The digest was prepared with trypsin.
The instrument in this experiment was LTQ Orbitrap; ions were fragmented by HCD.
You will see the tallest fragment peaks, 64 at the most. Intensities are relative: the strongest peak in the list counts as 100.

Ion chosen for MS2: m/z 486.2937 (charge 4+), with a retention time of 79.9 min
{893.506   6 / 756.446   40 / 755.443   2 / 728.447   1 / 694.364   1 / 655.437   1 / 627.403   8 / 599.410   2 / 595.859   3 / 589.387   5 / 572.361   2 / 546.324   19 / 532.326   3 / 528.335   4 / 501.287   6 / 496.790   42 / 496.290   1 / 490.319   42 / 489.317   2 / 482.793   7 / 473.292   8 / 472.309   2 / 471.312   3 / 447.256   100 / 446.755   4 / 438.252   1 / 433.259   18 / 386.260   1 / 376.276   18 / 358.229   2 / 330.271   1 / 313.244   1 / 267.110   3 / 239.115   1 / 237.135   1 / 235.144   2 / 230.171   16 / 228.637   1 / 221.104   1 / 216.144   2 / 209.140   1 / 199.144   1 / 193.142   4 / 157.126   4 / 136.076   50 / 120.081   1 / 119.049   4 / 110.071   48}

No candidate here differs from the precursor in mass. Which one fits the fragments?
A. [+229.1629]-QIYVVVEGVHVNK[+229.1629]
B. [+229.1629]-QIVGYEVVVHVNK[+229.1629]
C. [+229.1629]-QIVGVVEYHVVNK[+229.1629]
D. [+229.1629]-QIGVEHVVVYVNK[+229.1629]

Option D. A count of matched b and y ions gives 5 for A, 6 for B, 6 for C and 13 for D.

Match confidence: very strong, 99%
Matched peaks: 110.071 immonium H, 136.076 immonium Y, 199.144 int VV, 209.140 int HV-CO, 230.171 tag ion, 237.135 int HV, 239.115 int EH-CO, 267.110 int EH, 358.229 b1, 376.276 y1, 438.252 b6-H2O^2, 447.256 b6^2, 471.312 b2, 472.309 y2-H2O, 473.292 y2-NH3, 490.319 y2, 496.790 b7^2, 528.335 b3, 546.324 b8^2, 572.361 y3-NH3, 589.387 y3, 595.859 b9^2, 599.410 a4, 627.403 b4, 728.447 a5, 756.446 b5, 893.506 b6